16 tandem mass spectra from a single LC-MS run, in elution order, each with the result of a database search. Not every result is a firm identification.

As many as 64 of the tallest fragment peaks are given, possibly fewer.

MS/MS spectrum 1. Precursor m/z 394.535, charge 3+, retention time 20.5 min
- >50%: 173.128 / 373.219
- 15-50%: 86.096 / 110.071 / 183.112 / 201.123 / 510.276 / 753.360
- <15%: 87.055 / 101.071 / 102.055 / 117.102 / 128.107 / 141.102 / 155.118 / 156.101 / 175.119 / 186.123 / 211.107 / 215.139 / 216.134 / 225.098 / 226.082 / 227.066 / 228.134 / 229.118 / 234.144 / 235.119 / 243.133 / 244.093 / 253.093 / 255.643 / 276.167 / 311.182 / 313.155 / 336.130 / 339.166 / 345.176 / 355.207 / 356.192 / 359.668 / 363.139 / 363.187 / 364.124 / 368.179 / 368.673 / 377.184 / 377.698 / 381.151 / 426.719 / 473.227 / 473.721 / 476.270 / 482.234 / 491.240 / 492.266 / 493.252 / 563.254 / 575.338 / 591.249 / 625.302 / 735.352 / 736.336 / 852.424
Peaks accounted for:
  86.10 Imm-L/I
  101.07 Imm-Q
  102.06 Imm-E
  110.07 Imm-H
  173.13 a(2)
  175.12 y(1)
  183.11 b(2)-H2O
  201.12 b(2)
  211.11 internal EV-H2O
  215.14 internal LE-CO
  225.10 internal DH-CO
  228.13 internal VQ
  229.12 internal EV
  235.12 internal HP
  243.13 internal LE
  244.09 internal QD
  253.09 internal DH
  255.64 y(4)²⁺
  276.17 y(2)
  313.16 y(5)²⁺
  355.21 y(3)-H2O
  356.19 y(3)-NH3
  368.18 y(6)-H2O²⁺
  368.67 y(6)-NH3²⁺
  373.22 y(3)
  377.18 y(6)²⁺
  381.15 internal QDH
  426.72 y(7)²⁺
  482.23 y(8)-H2O²⁺
  491.24 y(8)²⁺
  492.27 y(4)-H2O
  493.25 y(4)-NH3
  510.28 y(4)
  625.30 y(5)
  735.35 y(6)-H2O
  736.34 y(6)-NH3
  753.36 y(6)
  852.42 y(7)
Putative peptide: SLEVQDHPTR, 0.99
Cleavages seen: 8 of 9

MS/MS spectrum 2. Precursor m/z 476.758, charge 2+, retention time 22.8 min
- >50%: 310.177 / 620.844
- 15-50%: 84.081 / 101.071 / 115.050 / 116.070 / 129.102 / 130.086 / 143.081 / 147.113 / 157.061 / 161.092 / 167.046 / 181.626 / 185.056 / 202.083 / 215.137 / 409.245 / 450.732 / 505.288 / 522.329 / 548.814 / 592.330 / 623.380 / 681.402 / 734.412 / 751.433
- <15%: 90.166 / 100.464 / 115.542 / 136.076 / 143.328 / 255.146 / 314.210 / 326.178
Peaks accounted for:
  84.08 Imm-K-NH3
  101.07 Imm-Q
  129.10 y(1)-H2O
  130.09 y(1)-NH3
  136.08 Imm-Y
  147.11 y(1)
  185.06 b(2)-NH3
  202.08 b(2)
  215.14 internal TI
  310.18 y(2)
  314.21 internal TIV
  409.25 y(3)
  522.33 y(4)
  623.38 y(5)
  734.41 y(6)-NH3
  751.43 y(6)
Putative peptide: SNQTIVYK, 0.99
Cleavages seen: 6 of 7

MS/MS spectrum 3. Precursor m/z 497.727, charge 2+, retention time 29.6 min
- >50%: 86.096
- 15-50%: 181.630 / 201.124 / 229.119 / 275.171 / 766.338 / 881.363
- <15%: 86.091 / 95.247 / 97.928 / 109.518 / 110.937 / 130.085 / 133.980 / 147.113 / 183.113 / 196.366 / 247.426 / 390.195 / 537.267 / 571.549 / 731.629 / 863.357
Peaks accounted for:
  86.10 Imm-L/I
  130.09 y(1)-NH3
  147.11 y(1)
  201.12 a(2)
  229.12 b(2)
  275.17 y(3)
  390.20 y(4)
  537.27 y(5)
  766.34 y(8)
  863.36 y(9)-H2O
  881.36 y(9)
Putative peptide: IDGGDFDGAK, 0.99
Cleavages seen: 6 of 9

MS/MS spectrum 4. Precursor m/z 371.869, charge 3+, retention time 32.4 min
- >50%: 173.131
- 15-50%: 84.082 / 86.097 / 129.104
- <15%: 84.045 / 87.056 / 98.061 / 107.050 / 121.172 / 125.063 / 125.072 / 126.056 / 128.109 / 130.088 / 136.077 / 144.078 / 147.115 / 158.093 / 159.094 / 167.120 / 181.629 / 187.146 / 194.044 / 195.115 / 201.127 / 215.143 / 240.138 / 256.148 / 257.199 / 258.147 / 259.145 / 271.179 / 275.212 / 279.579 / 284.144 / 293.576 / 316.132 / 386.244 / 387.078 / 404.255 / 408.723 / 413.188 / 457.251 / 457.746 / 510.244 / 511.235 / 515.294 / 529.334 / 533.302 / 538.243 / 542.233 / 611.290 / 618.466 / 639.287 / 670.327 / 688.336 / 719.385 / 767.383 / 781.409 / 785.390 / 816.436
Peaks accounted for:
  84.05 Imm-E-H2O
  84.08 Imm-K-NH3
  86.10 Imm-L/I
  129.10 y(1)-H2O
  130.09 y(1)-NH3
  147.12 y(1)
  159.09 Imm-W
  167.12 internal PP-CO
  173.13 a(2)
  195.12 internal PP
  201.13 b(2)
  256.15 internal PW-CO
  257.20 y(2)-H2O
  258.15 y(4)-H2O²⁺
  275.21 y(2)
  284.14 internal PW
  316.13 internal WE
  386.24 y(3)-H2O
  404.26 y(3)
  408.72 y(6)²⁺
  413.19 internal PWE
  457.25 y(7)²⁺
  510.24 internal PPWE
  515.29 y(4)-H2O
  533.30 y(4)
  542.23 internal PWEE
  639.29 internal PPWEE
  670.33 internal PWEEK
  719.39 y(5)
  767.38 internal PPWEEK
  816.44 y(6)
Putative peptide: SLPPWEEKK, 0.99
Cleavages seen: 7 of 8

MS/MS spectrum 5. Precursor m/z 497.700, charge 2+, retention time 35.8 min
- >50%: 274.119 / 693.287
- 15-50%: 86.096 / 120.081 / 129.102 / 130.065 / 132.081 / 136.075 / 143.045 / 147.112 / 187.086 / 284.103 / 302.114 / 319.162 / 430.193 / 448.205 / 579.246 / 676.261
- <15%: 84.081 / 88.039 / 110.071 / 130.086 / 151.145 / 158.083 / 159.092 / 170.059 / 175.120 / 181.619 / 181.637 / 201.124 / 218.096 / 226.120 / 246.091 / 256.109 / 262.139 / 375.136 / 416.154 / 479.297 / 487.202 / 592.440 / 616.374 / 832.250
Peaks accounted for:
  84.08 Imm-K-NH3
  88.04 a(1)
  129.10 y(1)-H2O
  130.09 y(1)-NH3
  147.11 y(1)
  159.09 Imm-W
  218.10 internal NM-CO
  246.09 internal NM
  262.14 y(2)
  274.12 a(2)
  284.10 b(2)-H2O
  302.11 b(2)
  319.16 y(3)
  375.14 internal NME
  416.15 b(3)
  430.19 y(4)-H2O
  448.21 y(4)
  579.25 y(5)
  676.26 y(6)-NH3
  693.29 y(6)
Putative peptide: DWNMEGDK, 0.99
Cleavages seen: 6 of 7

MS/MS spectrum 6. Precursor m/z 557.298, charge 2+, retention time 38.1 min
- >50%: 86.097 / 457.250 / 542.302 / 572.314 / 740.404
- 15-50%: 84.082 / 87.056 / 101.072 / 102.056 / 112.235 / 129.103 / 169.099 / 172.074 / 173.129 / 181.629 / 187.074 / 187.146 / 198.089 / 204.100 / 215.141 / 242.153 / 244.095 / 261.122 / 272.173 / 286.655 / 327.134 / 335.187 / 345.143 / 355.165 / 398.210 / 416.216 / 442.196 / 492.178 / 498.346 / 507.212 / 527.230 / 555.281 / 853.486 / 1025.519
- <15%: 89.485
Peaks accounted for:
  84.08 Imm-K-NH3
  86.10 Imm-L/I
  87.06 Imm-N
  101.07 Imm-Q
  169.10 internal PA
  172.07 internal GN
  187.07 y(2)-NH3
  204.10 y(2)
  242.15 internal IQ
  244.10 y(3)-NH3
  261.12 y(3)
  286.66 b(5)²⁺
  335.19 b(6)²⁺
  542.30 y(6)
  555.28 b(5)-NH3
  572.31 b(5)
  740.40 b(7)
  853.49 b(8)
Putative peptide: KDSIQPALGNA, 0.99
Cleavages seen: 5 of 10

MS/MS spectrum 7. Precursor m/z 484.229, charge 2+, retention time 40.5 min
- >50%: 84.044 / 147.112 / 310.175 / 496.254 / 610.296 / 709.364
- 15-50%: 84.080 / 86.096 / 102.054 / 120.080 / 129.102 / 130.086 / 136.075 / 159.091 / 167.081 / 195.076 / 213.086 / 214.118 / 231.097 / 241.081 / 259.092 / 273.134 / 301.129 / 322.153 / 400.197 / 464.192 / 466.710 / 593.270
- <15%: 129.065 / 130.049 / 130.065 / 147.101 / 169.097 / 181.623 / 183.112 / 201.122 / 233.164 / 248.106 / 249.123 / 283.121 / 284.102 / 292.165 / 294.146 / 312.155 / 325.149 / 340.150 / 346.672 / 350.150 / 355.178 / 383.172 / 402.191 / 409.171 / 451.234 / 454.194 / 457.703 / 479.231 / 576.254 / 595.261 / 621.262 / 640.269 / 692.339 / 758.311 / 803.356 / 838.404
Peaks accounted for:
  84.04 Imm-E-H2O
  84.08 Imm-K-NH3
  102.05 a(1)
  129.10 y(1)-H2O
  130.09 y(1)-NH3
  136.08 Imm-Y
  147.11 y(1)
  159.09 Imm-W
  214.12 internal VN
  231.10 a(2)
  241.08 b(2)-H2O
  259.09 b(2)
  273.13 internal NW-CO
  292.17 y(2)-H2O
  301.13 internal NW
  310.18 y(2)
  322.15 internal WY-CO
  340.15 b(3)-H2O
  346.67 y(5)-NH3²⁺
  350.15 internal WY
  400.20 internal VNW
  454.19 b(4)-H2O
  464.19 internal NWY
  479.23 y(3)-NH3
  496.25 y(3)
  593.27 y(4)-NH3
  610.30 y(4)
  640.27 b(5)-H2O
  692.34 y(5)-NH3
  709.36 y(5)
  838.40 y(6)
Putative peptide: EEVNWYK, 0.99
Cleavages seen: 6 of 6

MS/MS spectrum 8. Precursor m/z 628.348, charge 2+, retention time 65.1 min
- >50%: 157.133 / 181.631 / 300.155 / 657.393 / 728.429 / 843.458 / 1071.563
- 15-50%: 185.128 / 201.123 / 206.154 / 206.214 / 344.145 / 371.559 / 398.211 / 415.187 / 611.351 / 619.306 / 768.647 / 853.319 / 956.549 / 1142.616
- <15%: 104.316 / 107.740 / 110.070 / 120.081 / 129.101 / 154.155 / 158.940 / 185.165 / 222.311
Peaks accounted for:
  129.10 y(1)-H2O
  157.13 a(2)
  185.13 b(2)
  300.16 b(3)
  344.15 internal DLD
  657.39 y(6)
  728.43 y(7)
  843.46 y(8)
  956.55 y(9)
  1071.56 y(10)
Putative peptide: LADLDAPTQALK, 0.99
Cleavages seen: 5 of 11

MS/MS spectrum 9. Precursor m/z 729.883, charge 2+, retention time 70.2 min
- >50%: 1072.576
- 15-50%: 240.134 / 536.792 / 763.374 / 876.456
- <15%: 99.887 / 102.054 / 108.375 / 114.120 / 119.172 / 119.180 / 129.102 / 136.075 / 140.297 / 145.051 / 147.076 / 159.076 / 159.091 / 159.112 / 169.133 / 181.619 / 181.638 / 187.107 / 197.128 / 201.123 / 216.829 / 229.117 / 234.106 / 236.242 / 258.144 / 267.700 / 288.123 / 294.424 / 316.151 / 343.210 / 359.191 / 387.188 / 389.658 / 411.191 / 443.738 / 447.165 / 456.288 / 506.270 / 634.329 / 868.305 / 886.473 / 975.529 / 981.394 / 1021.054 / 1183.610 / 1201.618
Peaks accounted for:
  102.05 Imm-E
  136.08 Imm-Y
  159.08 b(2)
  169.13 internal PV-CO
  187.11 y(2)
  197.13 internal PV
  201.12 internal VE-CO
  229.12 internal VE
  240.13 b(3)-H2O
  258.14 b(3)
  316.15 internal SVE
  343.21 y(3)
  359.19 a(4)
  387.19 b(4)
  506.27 y(4)
  536.79 y(9)²⁺
  634.33 y(5)
  763.37 y(6)
  876.46 y(7)
  975.53 y(8)
  1072.58 y(9)
  1183.61 y(10)-H2O
  1201.62 y(10)
Putative peptide: ASVEPVLEQYRPA, 0.99
Cleavages seen: 10 of 12

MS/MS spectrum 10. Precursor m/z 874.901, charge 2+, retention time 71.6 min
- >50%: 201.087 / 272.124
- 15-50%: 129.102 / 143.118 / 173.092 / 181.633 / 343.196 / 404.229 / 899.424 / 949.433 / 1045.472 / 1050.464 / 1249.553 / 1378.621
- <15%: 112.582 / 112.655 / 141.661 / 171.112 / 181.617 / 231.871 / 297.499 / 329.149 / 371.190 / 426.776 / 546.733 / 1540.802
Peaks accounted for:
  143.12 internal AV-CO
  171.11 internal AV
  173.09 a(2)
  201.09 b(2)
  272.12 b(3)
  343.20 a(4)
  371.19 b(4)
  404.23 y(3)
  949.43 y(8)
  1050.46 y(9)
  1249.55 y(12)
  1378.62 y(13)
Putative peptide: AEAVEGAATSDDDLKAW, 0.90
Cleavages seen: 7 of 16

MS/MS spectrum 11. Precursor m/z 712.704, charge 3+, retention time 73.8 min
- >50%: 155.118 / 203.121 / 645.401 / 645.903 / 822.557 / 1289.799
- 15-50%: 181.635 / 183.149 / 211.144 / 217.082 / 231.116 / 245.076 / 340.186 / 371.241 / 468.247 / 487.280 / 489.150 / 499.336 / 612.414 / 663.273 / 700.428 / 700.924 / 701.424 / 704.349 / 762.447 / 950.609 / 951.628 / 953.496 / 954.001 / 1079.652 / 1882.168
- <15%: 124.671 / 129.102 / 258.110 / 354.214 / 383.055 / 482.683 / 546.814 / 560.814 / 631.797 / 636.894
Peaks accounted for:
  183.15 internal PL-CO
  203.12 a(2)
  211.14 internal PL
  217.08 internal DE-CO
  231.12 b(2)
  245.08 internal DE
  258.11 internal EQ
  340.19 internal PLE
  354.21 y(3)-NH3
  371.24 y(3)
  468.25 internal EQPL
  489.15 internal DEDE
  499.34 y(4)
  612.41 y(5)
  636.89 y(11)-NH3²⁺
  645.40 y(11)²⁺
  645.90 y(11)²⁺+i
  700.43 y(12)-H2O²⁺
  700.92 y(12)-NH3²⁺
  701.42 y(12)-NH3²⁺+i
  822.56 y(7)
  950.61 y(8)
  953.50 y(16)²⁺
  954.00 y(16)²⁺+i
  1079.65 y(9)
  1289.80 y(11)
Putative peptide: VMDEDEQPLEQPIIKPVR, 0.90
Cleavages seen: 8 of 17

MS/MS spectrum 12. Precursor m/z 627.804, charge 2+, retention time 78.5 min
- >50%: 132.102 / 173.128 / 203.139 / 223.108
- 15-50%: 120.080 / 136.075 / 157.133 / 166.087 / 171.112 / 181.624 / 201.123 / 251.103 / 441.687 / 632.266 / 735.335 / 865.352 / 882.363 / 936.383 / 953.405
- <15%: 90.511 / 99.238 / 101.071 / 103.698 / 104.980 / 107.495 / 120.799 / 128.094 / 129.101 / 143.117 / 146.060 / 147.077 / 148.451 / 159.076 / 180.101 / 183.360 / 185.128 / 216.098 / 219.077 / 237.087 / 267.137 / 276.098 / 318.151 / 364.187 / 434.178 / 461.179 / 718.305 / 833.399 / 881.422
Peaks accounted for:
  101.07 Imm-Q
  132.10 y(1)
  136.08 Imm-Y
  143.12 internal AV-CO
  171.11 internal AV
  185.13 y(2)-H2O
  203.14 y(2)
  223.11 a(2)
  251.10 b(2)
  318.15 internal M[Oxidation]AV
  364.19 b(3)
  461.18 internal NQM[Oxidation]A
  718.31 b(6)-NH3
  735.34 b(6)
  865.35 b(7)-NH3
  882.36 b(7)
  936.38 b(8)-NH3
  953.41 b(8)
Putative peptide: SYLENQM[Oxidation]AVAL, 0.99
Cleavages seen: 7 of 10

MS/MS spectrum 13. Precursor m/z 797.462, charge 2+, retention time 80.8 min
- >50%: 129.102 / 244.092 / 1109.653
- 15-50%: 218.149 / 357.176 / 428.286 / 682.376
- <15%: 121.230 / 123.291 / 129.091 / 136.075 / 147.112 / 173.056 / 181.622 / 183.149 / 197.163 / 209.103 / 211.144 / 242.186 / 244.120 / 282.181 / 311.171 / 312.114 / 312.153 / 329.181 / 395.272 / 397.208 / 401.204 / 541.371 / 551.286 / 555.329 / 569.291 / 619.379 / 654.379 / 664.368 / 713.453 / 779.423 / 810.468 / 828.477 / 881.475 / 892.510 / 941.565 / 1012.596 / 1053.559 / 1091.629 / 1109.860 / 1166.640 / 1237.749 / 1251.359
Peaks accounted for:
  129.10 y(1)-H2O
  147.11 y(1)
  173.06 b(2)
  183.15 internal LP-CO
  211.14 internal LP
  218.15 y(2)
  242.19 internal LK
  244.09 b(3)
  282.18 internal PAL
  329.18 a(4)
  357.18 b(4)
  397.21 internal PALD
  401.20 internal ALDT
  428.29 y(4)
  541.37 y(5)
  555.33 y(11)²⁺
  569.29 internal PALDTA
  619.38 y(12)²⁺
  713.45 y(7)
  810.47 y(8)-H2O
  828.48 y(8)
  881.48 b(9)
  941.57 y(9)
  1012.60 y(10)
  1053.56 b(11)
  1109.65 y(11)
  1166.64 b(12)
  1237.75 y(12)
Putative peptide: GDALKPALDTALPIAK, 0.99
Cleavages seen: 12 of 15

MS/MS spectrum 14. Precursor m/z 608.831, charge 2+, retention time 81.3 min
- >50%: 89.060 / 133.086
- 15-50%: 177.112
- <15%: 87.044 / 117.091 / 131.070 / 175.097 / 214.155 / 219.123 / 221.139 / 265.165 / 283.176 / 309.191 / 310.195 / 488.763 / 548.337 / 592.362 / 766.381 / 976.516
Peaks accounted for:
  214.16 a(2)
Putative peptide: QIPIGAEDVFK, 0.45; else something else, 0.55

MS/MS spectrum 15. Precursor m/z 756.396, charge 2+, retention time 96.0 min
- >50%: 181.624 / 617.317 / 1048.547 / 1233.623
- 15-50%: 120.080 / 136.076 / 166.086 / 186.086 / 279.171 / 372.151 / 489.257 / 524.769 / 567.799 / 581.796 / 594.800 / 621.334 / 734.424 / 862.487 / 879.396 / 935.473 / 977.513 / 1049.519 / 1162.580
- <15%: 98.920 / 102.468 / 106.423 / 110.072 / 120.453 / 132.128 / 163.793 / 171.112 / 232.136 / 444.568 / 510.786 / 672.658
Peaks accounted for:
  110.07 Imm-H
  120.08 Imm-F
  166.09 y(1)
  171.11 b(2)
  186.09 internal AN
  279.17 y(2)
  372.15 internal DANA
  489.26 b(9)²⁺
  524.77 b(10)²⁺
  581.80 b(11)²⁺
  617.32 b(12)²⁺
  621.33 b(6)
  734.42 b(7)
  862.49 b(8)
  977.51 b(9)
  1048.55 b(10)
  1162.58 b(11)
  1233.62 b(12)
Putative peptide: LGLAEHIQDANAIF, 0.99
Cleavages seen: 9 of 13

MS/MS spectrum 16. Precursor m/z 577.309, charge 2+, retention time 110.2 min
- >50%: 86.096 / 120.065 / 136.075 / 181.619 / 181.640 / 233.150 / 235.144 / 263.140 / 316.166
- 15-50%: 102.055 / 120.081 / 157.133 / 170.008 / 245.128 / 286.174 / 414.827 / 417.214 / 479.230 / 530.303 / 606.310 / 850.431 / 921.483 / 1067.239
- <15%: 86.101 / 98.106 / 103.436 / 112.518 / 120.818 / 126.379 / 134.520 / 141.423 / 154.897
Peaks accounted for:
  86.10 Imm-L/I
  102.06 y(1)-H2O
  120.07 y(1)
  120.08 Imm-F
  136.08 Imm-Y
  233.15 y(2)
  235.14 a(2)
  245.13 b(2)-H2O
  263.14 b(2)
  286.17 y(3)-H2O
  316.17 internal PFA
  417.21 internal TPFA
  530.30 y(5)-H2O
  606.31 b(5)
  850.43 b(7)
  921.48 b(8)
Putative peptide: YVLETPFALT, 0.99
Cleavages seen: 5 of 9

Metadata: Origin (species): Arabidopsis thaliana. Conditions of this sample: genotype: DCS1 overexpression (YFP tag); treatment: immunoprecipitation bait DCS1 (YFP tag). Peptides were produced with trypsin as the protease. Acquisition: HCD on Orbitrap Fusion.